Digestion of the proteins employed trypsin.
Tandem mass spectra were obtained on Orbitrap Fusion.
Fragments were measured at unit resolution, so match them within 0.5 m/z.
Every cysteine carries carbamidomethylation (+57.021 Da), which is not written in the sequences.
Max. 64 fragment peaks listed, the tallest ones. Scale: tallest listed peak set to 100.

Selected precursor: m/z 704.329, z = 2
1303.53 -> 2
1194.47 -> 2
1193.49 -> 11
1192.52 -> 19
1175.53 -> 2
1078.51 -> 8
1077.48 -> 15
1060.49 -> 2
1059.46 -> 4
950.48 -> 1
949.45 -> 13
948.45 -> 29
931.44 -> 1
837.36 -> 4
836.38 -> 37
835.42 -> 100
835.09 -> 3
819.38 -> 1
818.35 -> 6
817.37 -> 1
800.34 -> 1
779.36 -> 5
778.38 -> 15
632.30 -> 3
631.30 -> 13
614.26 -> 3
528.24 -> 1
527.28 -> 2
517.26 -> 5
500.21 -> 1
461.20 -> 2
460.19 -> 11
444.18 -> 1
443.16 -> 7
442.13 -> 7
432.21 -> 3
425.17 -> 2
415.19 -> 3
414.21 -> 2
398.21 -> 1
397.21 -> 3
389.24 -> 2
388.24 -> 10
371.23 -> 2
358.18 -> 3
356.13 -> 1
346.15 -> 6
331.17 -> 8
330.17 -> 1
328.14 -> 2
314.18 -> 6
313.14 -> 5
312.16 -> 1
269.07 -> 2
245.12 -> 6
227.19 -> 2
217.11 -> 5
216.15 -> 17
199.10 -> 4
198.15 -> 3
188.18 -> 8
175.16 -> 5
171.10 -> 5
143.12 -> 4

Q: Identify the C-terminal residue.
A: Arginine, i.e. R.

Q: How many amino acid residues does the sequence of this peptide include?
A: Length: 13 residues.

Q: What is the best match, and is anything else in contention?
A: NTDEIGFNEGGVR
Estimated confidence: confident
Next best: -

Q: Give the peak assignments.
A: 175.16: y1; 188.18: a2; 198.15: b2-18; 199.10: b2-17; 216.15: b2; 313.14: b3-18; 371.23: y4-17; 388.24: y4; 389.24: y4 M+1; 432.21: a4; 442.13: b4-18; 443.16: b4-17; 444.18: b4-17 M+1; 460.19: b4; 461.20: b4 M+1; 517.26: y5; 614.26: y6-17; 631.30: y6; 632.30: y6 M+1; 778.38: y7; 779.36: y7 M+1; 817.37: y8-18; 818.35: y8-17; 819.38: y8-17 M+1; 835.42: y8; 836.38: y8 M+1; 948.45: y9; 949.45: y9 M+1; 1077.48: b10 or y10; 1192.52: y11; 1193.49: y11 M+1